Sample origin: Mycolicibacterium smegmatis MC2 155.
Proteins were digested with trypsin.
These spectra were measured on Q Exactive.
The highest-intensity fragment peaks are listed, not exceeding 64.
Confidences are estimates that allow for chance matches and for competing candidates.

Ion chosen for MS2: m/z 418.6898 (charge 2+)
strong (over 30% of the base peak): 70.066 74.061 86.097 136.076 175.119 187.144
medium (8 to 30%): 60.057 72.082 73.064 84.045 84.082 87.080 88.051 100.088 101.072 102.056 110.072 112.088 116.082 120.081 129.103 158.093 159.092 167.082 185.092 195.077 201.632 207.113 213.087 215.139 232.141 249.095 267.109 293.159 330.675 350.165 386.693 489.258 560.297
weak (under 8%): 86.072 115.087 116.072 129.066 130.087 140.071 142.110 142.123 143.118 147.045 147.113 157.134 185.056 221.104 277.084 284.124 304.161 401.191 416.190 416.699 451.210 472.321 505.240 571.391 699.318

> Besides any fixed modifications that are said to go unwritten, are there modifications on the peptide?
Yes (oxidation on M1).

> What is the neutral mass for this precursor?
Mass (neutral) 835.365 Da, computed as (m/z − 1.00728) × 2.

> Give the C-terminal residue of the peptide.
Arginine, symbol R.

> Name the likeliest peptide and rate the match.
M(+15.99)EAAWGR, probability 0.98

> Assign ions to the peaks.
84.045	immonium E-H2O
102.056	immonium E
112.088	immonium R-NH3
158.093	y1-NH3
159.092	immonium W
175.119	y1
213.087	b2-CH4SO
232.141	y2
277.084	b2
284.124	b3-CH4SO
386.693	precursor-CH4SO++
401.191	y3-NH3
489.258	y4
560.297	y5

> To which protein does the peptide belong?
Geranylgeranyl reductase (MSMEI_0998, I7G7T9), residues 338 to 344.

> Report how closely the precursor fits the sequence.
Taking 418.6896 as the calculated m/z, the error equals +0.4 ppm.

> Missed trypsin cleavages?
Count: 0.